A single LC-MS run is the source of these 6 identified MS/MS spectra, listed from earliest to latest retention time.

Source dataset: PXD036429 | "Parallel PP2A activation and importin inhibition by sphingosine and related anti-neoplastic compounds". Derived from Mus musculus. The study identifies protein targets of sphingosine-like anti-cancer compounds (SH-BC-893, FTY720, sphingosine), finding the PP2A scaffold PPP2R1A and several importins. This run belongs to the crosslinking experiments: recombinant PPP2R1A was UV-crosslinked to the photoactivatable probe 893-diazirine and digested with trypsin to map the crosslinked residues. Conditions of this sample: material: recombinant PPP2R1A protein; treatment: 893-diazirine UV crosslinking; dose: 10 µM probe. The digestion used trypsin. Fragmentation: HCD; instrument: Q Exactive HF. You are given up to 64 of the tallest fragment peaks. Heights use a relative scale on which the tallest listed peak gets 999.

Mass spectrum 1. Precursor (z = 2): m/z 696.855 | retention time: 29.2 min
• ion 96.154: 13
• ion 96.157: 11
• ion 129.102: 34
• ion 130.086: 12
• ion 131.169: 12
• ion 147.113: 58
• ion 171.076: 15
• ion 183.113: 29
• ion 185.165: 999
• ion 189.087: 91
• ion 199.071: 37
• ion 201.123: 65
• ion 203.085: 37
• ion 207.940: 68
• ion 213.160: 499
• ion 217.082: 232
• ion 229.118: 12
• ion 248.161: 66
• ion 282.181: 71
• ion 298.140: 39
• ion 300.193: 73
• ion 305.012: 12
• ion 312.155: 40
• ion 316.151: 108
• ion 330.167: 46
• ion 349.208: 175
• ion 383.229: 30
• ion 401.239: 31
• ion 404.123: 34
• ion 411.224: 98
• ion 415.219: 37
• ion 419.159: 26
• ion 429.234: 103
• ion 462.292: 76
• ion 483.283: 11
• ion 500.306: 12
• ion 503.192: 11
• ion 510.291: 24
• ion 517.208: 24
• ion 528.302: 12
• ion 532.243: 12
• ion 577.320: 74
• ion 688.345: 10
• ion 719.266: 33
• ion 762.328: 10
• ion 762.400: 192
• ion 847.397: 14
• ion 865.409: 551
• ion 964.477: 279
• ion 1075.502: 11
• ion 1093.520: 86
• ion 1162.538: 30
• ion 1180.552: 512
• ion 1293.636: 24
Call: VLSEVCGQDITTK, confident, 99%
Elemental formula: C58H101N15O22S | Species: Mus musculus | Order not fixed by the main ion series: G7-Q8
Peak assignments: 185.17 is a2 | 865.41 is y8 | 1180.55 is y11 | 213.16 is b2 | 964.48 is y9 | 217.08 is int SE | 762.40 is y7 | 349.21 is y3 | 316.15 is int SEV | 429.23 is b4 | 411.22 is b4-H2O | 189.09 is int SE-CO | 1093.52 is y10 | 462.29 is y4 | 577.32 is y5 | 300.19 is b3 | 282.18 is b3-H2O | 248.16 is y2 | 201.12 is int LS | 147.11 is y1 | 330.17 is int LSE | 312.16 is int LSE-H2O | 298.14 is int SEV-H2O | 199.07 is int SE-H2O | 203.09 is int VC | 404.12 is int CGQD | 129.10 is y1-H2O | 401.24 is a4 | 1162.54 is y11-H2O | 183.11 is int LS-H2O | 419.16 is int SEVC | 1293.64 is y12 | 510.29 is b5-H2O | 847.40 is y8-H2O | 500.31 is a5 | 528.30 is b5 | 130.09 is y1-NH3 | 229.12 is int EV | 1075.50 is y10-H2O

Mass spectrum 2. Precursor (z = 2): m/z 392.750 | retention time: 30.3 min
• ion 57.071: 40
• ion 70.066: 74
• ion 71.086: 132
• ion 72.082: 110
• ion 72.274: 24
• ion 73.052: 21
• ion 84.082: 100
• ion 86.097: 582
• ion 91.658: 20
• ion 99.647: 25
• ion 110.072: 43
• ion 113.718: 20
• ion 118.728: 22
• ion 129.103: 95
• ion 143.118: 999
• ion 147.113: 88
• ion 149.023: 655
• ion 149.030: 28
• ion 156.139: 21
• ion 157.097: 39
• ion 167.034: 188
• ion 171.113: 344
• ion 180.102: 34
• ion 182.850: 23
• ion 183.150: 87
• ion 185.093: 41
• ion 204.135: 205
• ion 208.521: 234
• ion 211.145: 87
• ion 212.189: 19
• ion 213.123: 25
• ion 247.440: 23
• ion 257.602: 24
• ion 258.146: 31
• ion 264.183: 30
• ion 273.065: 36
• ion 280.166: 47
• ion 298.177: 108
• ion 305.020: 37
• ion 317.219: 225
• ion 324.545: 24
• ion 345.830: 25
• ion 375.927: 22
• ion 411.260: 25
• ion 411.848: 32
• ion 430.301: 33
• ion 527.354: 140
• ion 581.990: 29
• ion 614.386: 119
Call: GLSPILGK, confident, 99%
Elemental formula: C36H65N9O10 | Species: Mus musculus | Order not fixed by the main ion series: G1-L2
Peak assignments: 143.12 is a2 | 86.10 is imm. L/I | 171.11 is b2 | 317.22 is y3 | 204.14 is y2 | 527.35 is y5 | 614.39 is y6 | 298.18 is int LSP | 84.08 is imm. K-NH3 | 129.10 is y1-H2O | 147.11 is y1 | 183.15 is int PI-CO | 211.15 is int PI | 70.07 is imm. P | 280.17 is int LSP-H2O | 185.09 is int SP | 157.10 is int SP-CO | 430.30 is y4 | 258.15 is b3 | 264.18 is y5++ | 411.26 is int LSPI

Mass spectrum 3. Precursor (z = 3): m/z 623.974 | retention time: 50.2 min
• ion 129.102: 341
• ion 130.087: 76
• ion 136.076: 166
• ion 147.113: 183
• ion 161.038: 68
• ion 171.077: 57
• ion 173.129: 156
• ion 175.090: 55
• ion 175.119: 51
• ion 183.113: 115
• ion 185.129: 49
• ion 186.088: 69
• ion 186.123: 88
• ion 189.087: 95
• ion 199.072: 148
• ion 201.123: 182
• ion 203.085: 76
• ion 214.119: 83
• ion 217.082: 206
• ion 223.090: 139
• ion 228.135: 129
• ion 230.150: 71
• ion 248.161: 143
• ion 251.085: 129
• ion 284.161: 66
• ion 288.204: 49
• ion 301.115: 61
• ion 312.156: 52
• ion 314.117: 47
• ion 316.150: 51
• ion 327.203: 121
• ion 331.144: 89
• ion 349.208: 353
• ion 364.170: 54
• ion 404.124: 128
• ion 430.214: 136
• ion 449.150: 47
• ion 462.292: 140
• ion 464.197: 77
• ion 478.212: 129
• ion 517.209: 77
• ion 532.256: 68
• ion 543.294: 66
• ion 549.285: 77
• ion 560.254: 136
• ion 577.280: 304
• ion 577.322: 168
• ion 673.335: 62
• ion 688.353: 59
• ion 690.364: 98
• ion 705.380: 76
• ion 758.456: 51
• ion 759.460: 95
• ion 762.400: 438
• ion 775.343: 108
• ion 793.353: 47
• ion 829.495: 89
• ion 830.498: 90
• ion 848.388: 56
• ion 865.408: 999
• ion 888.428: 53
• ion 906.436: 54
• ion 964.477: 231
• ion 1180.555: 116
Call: FCINVLSEVCGQDITTK, confident, 99%
Elemental formula: C80H132N20O27S2 | Species: Mus musculus | Order not fixed by the main ion series: F1-C2, S7-E8
Peak assignments: 865.41 is y8 | 762.40 is y7 | 349.21 is y3 | 129.10 is y1-H2O | 577.28 is b5 | 964.48 is y9 | 217.08 is int SE | 147.11 is y1 | 201.12 is int LS | 577.32 is y5 | 173.13 is int LS-CO | 199.07 is int SE-H2O | 248.16 is y2 | 462.29 is y4 | 223.09 is a2 | 560.25 is b5-NH3 | 430.21 is int CINV | 251.09 is b2 | 478.21 is b4 | 228.14 is int IN | 404.12 is int CGQD | 327.20 is int INV | 1180.56 is y11 | 183.11 is int LS-H2O | 690.36 is b6 | 189.09 is int SE-CO | 331.14 is int CIN | 186.12 is int NV-CO | 214.12 is int NV | 549.29 is a5 | 130.09 is y1-NH3 | 203.09 is int VC | 705.38 is y6 | 230.15 is y2-H2O | 186.09 is int GQ | 161.04 is int CG | 673.34 is b6-NH3 | 301.12 is int GQD | 688.35 is y6-NH3 | 848.39 is y8-NH3 | 175.09 is int VC-CO | 364.17 is b3 | 906.44 is b8 | 888.43 is b8-H2O | 316.15 is int SEV

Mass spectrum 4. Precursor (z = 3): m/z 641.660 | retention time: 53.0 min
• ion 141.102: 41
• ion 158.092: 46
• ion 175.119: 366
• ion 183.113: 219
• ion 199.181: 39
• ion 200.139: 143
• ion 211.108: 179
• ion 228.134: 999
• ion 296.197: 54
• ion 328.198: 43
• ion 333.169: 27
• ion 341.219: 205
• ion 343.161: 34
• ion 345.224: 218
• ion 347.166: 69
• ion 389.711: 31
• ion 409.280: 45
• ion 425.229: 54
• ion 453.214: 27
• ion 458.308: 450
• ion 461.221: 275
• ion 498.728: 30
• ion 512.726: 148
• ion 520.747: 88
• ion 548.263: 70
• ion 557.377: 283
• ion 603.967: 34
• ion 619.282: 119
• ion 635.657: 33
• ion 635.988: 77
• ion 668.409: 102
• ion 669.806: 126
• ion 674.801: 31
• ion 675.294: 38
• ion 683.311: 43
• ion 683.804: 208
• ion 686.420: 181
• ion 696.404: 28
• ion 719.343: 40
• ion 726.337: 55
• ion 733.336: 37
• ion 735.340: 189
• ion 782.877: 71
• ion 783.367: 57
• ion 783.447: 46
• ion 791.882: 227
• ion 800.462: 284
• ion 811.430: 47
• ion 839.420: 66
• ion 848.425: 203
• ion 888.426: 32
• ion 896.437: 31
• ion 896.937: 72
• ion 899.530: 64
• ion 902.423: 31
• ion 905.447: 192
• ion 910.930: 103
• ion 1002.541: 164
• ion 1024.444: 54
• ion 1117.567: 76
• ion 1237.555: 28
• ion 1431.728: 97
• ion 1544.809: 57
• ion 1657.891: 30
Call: LNIISNLDCVNEVIGIR plus a calcium ion in place of two protons (+37.947 Da), site not determined, fairly confident, 90%
Peak assignments: 228.13 is b2 | 458.31 is y4 | 175.12 is y1 | 800.46 is y7 | 557.38 is y5 | 791.88 is y14++ | 345.22 is y3 | 341.22 is b3 | 848.43 is y15++ | 905.45 is y16++ | 735.34 is y13++ | 686.42 is y6 | 211.11 is b2-NH3 | 1002.54 is y9 | 200.14 is a2 | 668.41 is y6-H2O | 635.99 is precursor-NH3+++ | 896.94 is y16-NH3++ | 782.88 is y14-H2O++ | 839.42 is y15-H2O++ | 899.53 is y8 | 783.37 is y14-NH3++ | 726.34 is y13-H2O++ | 1024.44 is b9 | 158.09 is y1-NH3 | 683.31 is y12-NH3++ | 328.20 is y3-NH3 | 603.97 is y16+++ | 343.16 is int VNE | 635.66 is precursor-H2O+++ | 896.44 is y16-H2O++ | 1237.56 is b11

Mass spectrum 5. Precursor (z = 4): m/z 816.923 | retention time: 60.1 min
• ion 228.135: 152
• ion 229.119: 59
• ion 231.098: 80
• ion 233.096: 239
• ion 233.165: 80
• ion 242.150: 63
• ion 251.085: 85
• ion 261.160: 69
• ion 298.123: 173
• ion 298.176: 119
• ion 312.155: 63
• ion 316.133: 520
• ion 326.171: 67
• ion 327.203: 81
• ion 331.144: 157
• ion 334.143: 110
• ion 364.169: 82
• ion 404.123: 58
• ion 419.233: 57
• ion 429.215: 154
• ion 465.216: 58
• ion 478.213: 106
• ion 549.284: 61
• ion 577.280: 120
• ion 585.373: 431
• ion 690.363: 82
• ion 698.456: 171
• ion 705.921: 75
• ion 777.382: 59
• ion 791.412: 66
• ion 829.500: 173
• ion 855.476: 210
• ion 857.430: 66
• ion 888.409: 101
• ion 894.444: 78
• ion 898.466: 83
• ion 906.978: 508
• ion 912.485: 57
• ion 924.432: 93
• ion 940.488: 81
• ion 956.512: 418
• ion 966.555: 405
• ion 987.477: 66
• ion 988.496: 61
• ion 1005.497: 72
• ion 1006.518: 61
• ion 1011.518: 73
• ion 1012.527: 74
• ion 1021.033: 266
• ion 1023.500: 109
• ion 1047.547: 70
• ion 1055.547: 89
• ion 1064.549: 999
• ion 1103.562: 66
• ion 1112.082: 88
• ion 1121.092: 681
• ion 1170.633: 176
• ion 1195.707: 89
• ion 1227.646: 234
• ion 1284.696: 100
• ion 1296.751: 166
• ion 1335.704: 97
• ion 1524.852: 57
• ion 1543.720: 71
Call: MTTLFCINVLSEVCGQDITTKHMLPTVLR with an M+1 precursor, confident, 99%
Elemental formula: C142H239N37O42S4 | Species: Mus musculus | Order not fixed by the main ion series: M1-T2, L4-F5, C6-I7, G15-Q16, D17-I18, T20-K21, P25-R29
Peak assignments: 1064.55 is y19++ | 1121.09 is y20++ | 316.13 is b3-H2O | 906.98 is y16++ | 585.37 is y5 | 956.51 is y17++ | 966.56 is y8 | 1021.03 is y18++ | 233.10 is b2 | 1227.65 is y22++ | 855.48 is y15++ | 1170.63 is y21++ | 829.50 is y7 | 698.46 is y6 | 1296.75 is y11 | 331.14 is int CIN | 429.22 is b4-H2O | 228.14 is int IN | 298.18 is int PTV | 334.14 is b3 | 1023.50 is b9 | 478.21 is int FCIN | 1335.70 is y24++ | 924.43 is b8 | 1055.55 is y19-H2O++ | 1195.71 is y10 | 1112.08 is y20-H2O++ | 251.09 is int FC | 898.47 is y16-NH3++ | 364.17 is int LFC | 327.20 is int INV | 233.17 is int LF-CO | 1012.53 is y18-NH3++ | 1005.50 is b9-H2O | 261.16 is int LF | 229.12 is int EV | 404.12 is int CGQD | 465.22 is int TLFC | 1524.85 is y13

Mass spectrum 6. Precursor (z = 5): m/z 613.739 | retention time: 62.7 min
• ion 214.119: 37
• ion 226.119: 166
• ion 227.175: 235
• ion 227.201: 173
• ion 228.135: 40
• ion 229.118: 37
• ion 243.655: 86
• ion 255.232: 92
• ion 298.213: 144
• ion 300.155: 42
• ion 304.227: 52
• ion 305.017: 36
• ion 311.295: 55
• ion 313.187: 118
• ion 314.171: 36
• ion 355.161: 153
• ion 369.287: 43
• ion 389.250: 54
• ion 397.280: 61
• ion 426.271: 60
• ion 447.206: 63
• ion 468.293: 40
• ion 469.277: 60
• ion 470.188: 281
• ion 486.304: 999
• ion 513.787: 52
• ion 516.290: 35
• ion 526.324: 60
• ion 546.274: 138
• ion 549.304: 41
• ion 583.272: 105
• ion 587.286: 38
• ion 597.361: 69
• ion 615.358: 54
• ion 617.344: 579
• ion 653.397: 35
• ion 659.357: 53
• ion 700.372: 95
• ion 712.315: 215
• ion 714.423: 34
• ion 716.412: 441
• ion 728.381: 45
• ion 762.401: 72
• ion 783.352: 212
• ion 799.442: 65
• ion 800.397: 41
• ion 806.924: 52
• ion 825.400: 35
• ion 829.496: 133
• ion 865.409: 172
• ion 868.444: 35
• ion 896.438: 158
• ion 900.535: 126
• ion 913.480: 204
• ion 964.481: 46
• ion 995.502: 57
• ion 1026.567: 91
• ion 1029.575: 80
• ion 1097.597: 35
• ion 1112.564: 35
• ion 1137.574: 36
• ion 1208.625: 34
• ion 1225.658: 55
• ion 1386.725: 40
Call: LLAVEACVNIAQLLPQEDLEALVMPTLR with an M+2 precursor, confident, 98%
Elemental formula: C136H232N34O41S2 | Species: Mus musculus | Order not fixed by the main ion series: L13-Q16, E17-L19, T26-R28
Peak assignments: 486.30 is y4 | 617.34 is y5 | 716.41 is y6 | 470.19 is int PQED | 227.18 is b2 | 712.32 is int PQEDLE | 913.48 is b9 | 226.12 is int PQ | 355.16 is int PQE | 298.21 is b3 | 829.50 is y7 | 900.54 is y8 | 313.19 is int IAQ | 583.27 is int PQEDL | 700.37 is b7 | 1026.57 is b10 | 243.66 is y4++ | 1029.58 is y9 | 597.36 is b6 | 799.44 is b8 | 397.28 is b4 | 526.32 is b5 | 426.27 is int IAQL | 469.28 is y4-NH3 | 1225.66 is b12 | 389.25 is y3 | 369.29 is a4 | 300.16 is int AVE | 1386.73 is y12 | 228.14 is int NI | 468.29 is y4-H2O | 214.12 is int VN | 229.12 is int VE | 314.17 is int LEA | 1097.60 is b11 | 1208.63 is b12-NH3